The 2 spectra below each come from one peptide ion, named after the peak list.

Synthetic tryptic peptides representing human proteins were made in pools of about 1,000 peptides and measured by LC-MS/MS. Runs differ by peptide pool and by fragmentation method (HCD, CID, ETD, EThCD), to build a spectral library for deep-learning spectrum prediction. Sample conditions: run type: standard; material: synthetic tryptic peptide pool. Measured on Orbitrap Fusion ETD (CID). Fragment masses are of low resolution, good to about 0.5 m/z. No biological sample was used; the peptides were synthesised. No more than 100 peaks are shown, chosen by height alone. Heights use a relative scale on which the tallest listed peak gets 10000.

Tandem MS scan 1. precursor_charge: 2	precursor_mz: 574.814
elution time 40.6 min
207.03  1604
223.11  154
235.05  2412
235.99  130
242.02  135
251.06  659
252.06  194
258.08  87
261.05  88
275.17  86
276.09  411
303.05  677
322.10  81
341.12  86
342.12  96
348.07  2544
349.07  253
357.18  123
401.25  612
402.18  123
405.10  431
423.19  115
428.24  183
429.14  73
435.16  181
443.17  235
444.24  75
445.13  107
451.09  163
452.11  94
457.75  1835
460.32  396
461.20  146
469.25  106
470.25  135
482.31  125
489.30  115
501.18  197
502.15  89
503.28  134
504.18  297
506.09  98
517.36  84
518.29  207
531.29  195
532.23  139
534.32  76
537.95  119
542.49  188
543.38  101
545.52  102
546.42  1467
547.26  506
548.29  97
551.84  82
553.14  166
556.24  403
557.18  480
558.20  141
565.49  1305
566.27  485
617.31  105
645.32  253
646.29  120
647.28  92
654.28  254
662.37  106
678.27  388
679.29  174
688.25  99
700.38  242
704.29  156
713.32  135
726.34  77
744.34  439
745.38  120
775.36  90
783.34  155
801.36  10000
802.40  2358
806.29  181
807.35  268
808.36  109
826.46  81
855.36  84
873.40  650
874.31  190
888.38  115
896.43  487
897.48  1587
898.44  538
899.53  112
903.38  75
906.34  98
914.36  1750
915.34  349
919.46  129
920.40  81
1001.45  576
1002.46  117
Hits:
* SFIPSLVEKE | 0.99
Formula: C53H85N11O17
Matched intensity: 69%
Cleavages seen: 6 of 9
Measured neutral mass: 1147.613 Da
Fragment annotation:
207.03 a2
235.05 b2
276.09 y2
348.07 b3
401.25 y7^2
405.10 y3
457.75 y8^2
504.18 y4
565.49 prec-H2O^2
645.32 b6
646.29 b6 M+1
744.34 b7
745.38 b7 M+1
801.36 y7
802.40 y7 M+1
873.40 b8
874.31 b8 M+1
896.43 y8-H2O
897.48 y8-NH3
898.44 y8-NH3 M+1
914.36 y8
915.34 y8 M+1
1001.45 b9
1002.46 b9 M+1

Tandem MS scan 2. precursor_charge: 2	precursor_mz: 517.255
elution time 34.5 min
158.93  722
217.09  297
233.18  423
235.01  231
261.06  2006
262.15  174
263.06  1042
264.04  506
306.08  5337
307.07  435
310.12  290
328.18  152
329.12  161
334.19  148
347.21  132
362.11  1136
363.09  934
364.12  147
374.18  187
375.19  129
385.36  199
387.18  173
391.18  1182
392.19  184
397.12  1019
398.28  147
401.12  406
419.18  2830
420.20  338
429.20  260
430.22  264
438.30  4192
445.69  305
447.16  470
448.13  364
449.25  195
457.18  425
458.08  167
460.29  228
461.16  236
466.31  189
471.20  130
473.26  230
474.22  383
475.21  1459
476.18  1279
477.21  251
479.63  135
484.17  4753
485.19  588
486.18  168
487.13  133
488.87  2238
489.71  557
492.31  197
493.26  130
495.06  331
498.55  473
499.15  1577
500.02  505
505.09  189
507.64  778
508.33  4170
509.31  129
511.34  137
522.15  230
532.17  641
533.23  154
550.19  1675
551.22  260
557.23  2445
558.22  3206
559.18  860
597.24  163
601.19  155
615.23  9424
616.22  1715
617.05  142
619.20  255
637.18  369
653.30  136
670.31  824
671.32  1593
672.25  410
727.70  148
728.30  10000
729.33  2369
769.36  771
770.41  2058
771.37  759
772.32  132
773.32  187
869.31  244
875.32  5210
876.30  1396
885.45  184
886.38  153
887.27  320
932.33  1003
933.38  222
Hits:
* TGFLMSSYK | 0.99
Formula: C47H72N10O14S
Matched intensity: 62%
Cleavages seen: 8 of 8
Measured neutral mass: 1032.495 Da
Fragment annotation:
158.93 b2
306.08 b3
310.12 y2
391.18 a4
397.12 y3
398.28 y3 M+1
401.12 b4-H2O
419.18 b4
420.20 b4 M+1
438.30 y7^2
484.17 y4
485.19 y4 M+1
508.33 prec-H2O^2
532.17 b5-H2O
533.23 b5-H2O M+1
550.19 b5
551.22 b5 M+1
615.23 y5
616.22 y5 M+1
619.20 b6-H2O
637.18 b6
728.30 y6
729.33 y6 M+1
869.31 b8-H2O
875.32 y7
876.30 y7 M+1
887.27 b8
932.33 y8
933.38 y8 M+1